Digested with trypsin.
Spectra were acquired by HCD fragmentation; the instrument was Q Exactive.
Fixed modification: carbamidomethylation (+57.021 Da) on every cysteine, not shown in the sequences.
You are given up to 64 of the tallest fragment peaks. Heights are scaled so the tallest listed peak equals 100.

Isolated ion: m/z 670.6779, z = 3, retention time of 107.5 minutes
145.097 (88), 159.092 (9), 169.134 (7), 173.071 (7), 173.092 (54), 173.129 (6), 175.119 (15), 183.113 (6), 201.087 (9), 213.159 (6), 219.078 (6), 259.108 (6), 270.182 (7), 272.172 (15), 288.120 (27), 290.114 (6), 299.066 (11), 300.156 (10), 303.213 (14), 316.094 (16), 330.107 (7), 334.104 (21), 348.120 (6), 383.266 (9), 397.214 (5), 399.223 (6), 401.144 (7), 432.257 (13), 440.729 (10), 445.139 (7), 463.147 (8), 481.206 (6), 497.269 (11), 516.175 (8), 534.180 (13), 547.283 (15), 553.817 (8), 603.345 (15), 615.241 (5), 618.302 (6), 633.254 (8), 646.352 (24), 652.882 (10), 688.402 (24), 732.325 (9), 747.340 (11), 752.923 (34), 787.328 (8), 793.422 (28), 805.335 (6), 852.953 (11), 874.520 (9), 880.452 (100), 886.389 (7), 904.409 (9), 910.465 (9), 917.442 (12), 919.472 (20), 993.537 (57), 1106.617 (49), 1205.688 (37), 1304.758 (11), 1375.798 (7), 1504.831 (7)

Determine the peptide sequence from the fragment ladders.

Charge 3+ and m/z 670.6779 put the neutral mass of the precursor at 2009.012 Da.

y ions, from the C-terminus, starting at water plus a proton (19.018):
y1 175.119: +156.101 = R
y2 303.213: +128.094 = K
y3 432.257: +129.044 = E
y4 547.283: +115.026 = D
y5 646.352: +99.069 = V
y6 793.422: +147.070 = F
y7 880.452: +87.030 = S
y8 993.537: +113.085 = L/I
y9 1106.617: +113.080 = L/I
y10 1205.688: +99.071 = V
y11 1304.758: +99.070 = V
y12 1375.798: +71.040 = A
y13 1504.831: +129.033 = E
Remaining mass between the last y ion and MH+: 505.19 = unidentified residues

The b-ion series, read from the N-terminus, with a start of 1.007 (one proton):
b2 173.092: +172.085 = tentatively A + T, order unknown
b3 288.120: +115.028 = D
b(n) 805.335: +517.215 = unidentified residues
b(n) 904.409: +99.074 = V

The complement of y 1504.831 lies 218.08 from b 288.120: tentatively A + M(+15.99), or M + S, order unknown

Putting the steps together: [172.085 Da]D[218.08 Da]EAVVLLSFVDEKR. This is not a full sequence. I and L are not distinguished.

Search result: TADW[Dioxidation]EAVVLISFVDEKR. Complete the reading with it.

TA weighs 172.085, for the gap of 172.085.
W[Dioxidation] weighs 218.069, for the gap of 218.08.
The peptide's calculated mass is 2009.011 Da.

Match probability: 90%
Peak assignments: 175.119: y1, 303.213: y2, 432.257: y3, 547.283: y4, 646.352: y5, 793.422: y6, 397.214: y6^2+, 880.452: y7, 440.729: y7^2+, 993.537: y8, 497.269: y8^2+, 1106.617: y9, 553.817: y9^2+, 1205.688: y10, 603.345: y10^2+, 1304.758: y11, 652.882: y11^2+, 1375.798: y12, 688.402: y12^2+, 1504.831: y13, 752.923: y13^2+, 919.472: y15^2+, 173.092: b2, 288.120: b3, 805.335: b7, 904.409: b8, 852.953: y14-18^2+, 910.465: y15-18^2+, 787.328: b7-18, 886.389: b8-18, 145.097: a2, 201.087: internal-EA, 213.159: internal-VL, 270.182: internal-AVV, 300.156: internal-EAV, 330.107: internal-W[Dioxidation]E-18, 334.104: internal-DW[Dioxidation], 348.120: internal-W[Dioxidation]E, 383.266: internal-AVVL, 399.223: internal-EAVV, 445.139: internal-DW[Dioxidation]E-18, 463.147: internal-DW[Dioxidation]E, 534.180: internal-ADW[Dioxidation]E, 159.092: imm(W)